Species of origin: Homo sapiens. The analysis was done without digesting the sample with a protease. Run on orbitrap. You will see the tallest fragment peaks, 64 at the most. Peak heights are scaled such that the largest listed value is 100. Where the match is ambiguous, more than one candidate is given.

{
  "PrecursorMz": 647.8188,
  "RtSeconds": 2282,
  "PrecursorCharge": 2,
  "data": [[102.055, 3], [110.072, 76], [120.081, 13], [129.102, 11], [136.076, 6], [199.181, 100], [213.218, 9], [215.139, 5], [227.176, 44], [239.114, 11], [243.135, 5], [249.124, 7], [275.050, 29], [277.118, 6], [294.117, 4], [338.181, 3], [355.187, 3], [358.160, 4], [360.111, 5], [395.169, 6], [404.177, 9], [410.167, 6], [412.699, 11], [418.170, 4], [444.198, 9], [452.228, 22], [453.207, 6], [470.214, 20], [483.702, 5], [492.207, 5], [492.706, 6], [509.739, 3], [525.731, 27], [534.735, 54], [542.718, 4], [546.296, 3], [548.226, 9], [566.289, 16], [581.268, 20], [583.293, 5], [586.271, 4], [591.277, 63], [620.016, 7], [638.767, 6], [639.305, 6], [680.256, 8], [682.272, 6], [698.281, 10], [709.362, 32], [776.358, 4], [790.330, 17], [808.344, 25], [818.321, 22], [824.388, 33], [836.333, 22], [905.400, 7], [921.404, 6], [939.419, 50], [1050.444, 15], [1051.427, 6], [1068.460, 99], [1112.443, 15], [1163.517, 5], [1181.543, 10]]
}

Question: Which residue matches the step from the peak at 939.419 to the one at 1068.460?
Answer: The gap is 129.041, which matches glutamate (E), residue mass 129.043.

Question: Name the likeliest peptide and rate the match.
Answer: LLEDDKENRY [0.99]

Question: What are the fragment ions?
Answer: 102.055 -> immonium E, 136.076 -> immonium Y, 199.181 -> a2, 215.139 -> LE-CO internal, 227.176 -> b2, 243.135 -> LE internal, 338.181 -> y2, 355.187 -> y5++, 358.160 -> LED internal, 412.699 -> y6++, 452.228 -> y3, 470.214 -> y7++, 525.731 -> y8-H2O++, 534.735 -> y8++, 581.268 -> y4, 586.271 -> b5, 591.277 -> y9++, 639.305 -> precursor-NH3++, 709.362 -> y5, 824.388 -> y6, 921.404 -> y7-H2O, 939.419 -> y7, 1050.444 -> y8-H2O, 1051.427 -> y8-NH3, 1068.460 -> y8, 1163.517 -> y9-H2O, 1181.543 -> y9

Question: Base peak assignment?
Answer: At m/z 199.181 the ion is a2, which denotes the first 2 residues (LL), charge 1+, minus CO.

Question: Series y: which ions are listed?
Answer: y2, y3, y4, y5, y6, y7, y8 and y9.

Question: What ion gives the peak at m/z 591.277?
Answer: What appears at m/z 591.277 is y9++, namely the last 9 residues (LEDDKENRY), charge 2+.